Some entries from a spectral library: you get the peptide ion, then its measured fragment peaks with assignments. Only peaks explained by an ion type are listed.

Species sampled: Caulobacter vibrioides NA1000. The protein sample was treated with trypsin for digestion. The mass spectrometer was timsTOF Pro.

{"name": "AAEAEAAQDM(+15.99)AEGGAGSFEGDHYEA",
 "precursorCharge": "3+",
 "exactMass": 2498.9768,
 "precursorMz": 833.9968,
 "msms": {"330.131": [413, "int(EAE)"],"343.159": [402, "b4"],"454.199": [269, "b5-H2O"],"472.208": [342, "b5"],"475.190": [388, "y8-H2O++"],"484.191": [232, "y8++"],"543.245": [770, "b6"],"591.740": [303, "y11++"],"691.269": [999, "y6"],"742.337": [490, "b8"],"802.295": [291, "y7-H2O"],"820.311": [790, "y7"],"1004.400": [614, "b10"],"1054.411": [280, "y9"],"1057.421": [306, "b11-H2O"],"1075.430": [269, "b11"],"1111.436": [294, "y10"],"1204.485": [583, "b12"],"1296.512": [597, "y13"]}}
Confidence: firm, 99%